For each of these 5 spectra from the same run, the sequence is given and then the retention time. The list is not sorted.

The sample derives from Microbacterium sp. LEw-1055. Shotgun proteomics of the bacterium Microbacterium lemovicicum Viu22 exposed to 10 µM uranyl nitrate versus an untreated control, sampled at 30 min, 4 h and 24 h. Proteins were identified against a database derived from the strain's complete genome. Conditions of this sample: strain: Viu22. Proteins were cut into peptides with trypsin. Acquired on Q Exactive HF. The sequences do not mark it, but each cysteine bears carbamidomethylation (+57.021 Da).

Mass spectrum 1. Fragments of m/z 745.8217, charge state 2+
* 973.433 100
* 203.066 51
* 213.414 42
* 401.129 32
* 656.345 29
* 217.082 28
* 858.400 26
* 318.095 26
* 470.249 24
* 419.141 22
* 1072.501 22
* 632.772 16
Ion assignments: {"203.066": "b(2)", "217.082": "int(DT)", "318.095": "b(3)", "401.129": "b(4)-H2O", "419.141": "b(4)", "470.249": "y(4)", "656.345": "y(6)", "858.400": "y(8)", "973.433": "y(9)", "1072.501": "y(10)"}
Possible sequences:
- SDDTVDSDSVTHGR (confident)
Retention time: 20.2 min

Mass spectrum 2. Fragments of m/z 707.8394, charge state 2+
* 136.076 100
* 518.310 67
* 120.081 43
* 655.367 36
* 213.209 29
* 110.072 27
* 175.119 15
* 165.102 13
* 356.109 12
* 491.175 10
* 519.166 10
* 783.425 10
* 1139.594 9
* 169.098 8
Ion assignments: {"110.072": "immonium H", "120.081": "immonium F", "136.076": "immonium Y", "175.119": "y(1)", "356.109": "b(3)", "518.310": "y(4)", "655.367": "y(5)", "783.425": "y(6)"}
Possible sequences:
- [Gln->pyro-Glu]-QDEYLQHPVFR (confident)
Retention time: 73.6 min

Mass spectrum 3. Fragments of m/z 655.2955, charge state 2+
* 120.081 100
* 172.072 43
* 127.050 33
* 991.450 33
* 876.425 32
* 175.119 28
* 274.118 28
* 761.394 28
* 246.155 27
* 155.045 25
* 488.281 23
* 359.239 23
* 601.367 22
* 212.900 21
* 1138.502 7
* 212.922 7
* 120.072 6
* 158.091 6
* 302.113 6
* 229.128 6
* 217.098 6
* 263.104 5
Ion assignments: {"120.081": "immonium F", "155.045": "b(2)-NH3", "158.091": "y(1)-NH3", "172.072": "b(2)", "175.119": "y(1)", "229.128": "y(2)-NH3", "246.155": "y(2)", "263.104": "int(FD)", "302.113": "b(3)-NH3", "359.239": "y(3)", "488.281": "y(4)", "601.367": "y(5)", "761.394": "y(6)", "876.425": "y(7)", "991.450": "y(8)", "1138.502": "y(9)"}
Possible sequences:
- GNFDDCLEIAR (confident)
Retention time: 68.0 min

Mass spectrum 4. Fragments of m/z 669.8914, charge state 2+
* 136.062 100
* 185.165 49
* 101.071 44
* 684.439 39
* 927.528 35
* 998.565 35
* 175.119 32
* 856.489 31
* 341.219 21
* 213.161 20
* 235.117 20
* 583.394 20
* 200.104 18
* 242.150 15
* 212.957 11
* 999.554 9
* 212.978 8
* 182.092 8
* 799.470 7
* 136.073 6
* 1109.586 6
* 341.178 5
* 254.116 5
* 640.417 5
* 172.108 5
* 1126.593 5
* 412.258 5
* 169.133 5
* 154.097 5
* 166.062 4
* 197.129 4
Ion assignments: {"101.071": "immonium Q", "169.133": "int(PV-CO)", "172.108": "int(QA-CO)", "175.119": "y(1)", "185.165": "a(2)", "197.129": "int(PV)", "200.104": "int(QA)", "213.161": "b(2)", "242.150": "int(IQ)", "341.219": "b(3)", "412.258": "b(4)", "583.394": "y(5)", "684.439": "y(6)", "799.470": "y(7)", "856.489": "y(8)", "927.528": "y(9)", "998.565": "y(10)"}
Possible sequences:
- VIQAAGDTPVLVR (confident)
Retention time: 58.8 min

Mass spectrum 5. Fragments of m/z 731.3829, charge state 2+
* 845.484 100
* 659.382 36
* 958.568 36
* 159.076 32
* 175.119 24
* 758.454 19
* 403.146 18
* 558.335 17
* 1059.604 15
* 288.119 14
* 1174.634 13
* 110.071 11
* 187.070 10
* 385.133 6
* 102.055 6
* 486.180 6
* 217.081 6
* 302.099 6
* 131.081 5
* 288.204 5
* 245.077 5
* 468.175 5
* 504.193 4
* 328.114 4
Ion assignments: {"102.055": "immonium E", "131.081": "a(2)", "159.076": "b(2)", "175.119": "y(1)", "187.070": "int(GE)", "217.081": "int(DT)", "245.077": "int(ED)", "288.119": "b(3)", "288.204": "y(2)", "302.099": "int(GED)", "385.133": "b(4)-H2O", "403.146": "b(4)", "486.180": "b(5)-H2O", "504.193": "b(5)", "558.335": "y(5)", "659.382": "y(6)", "758.454": "y(7)", "845.484": "y(8)", "958.568": "y(9)", "1059.604": "y(10)", "1174.634": "y(11)"}
Possible sequences:
- TGEDTISVTGNVLR (confident)
Retention time: 65.9 min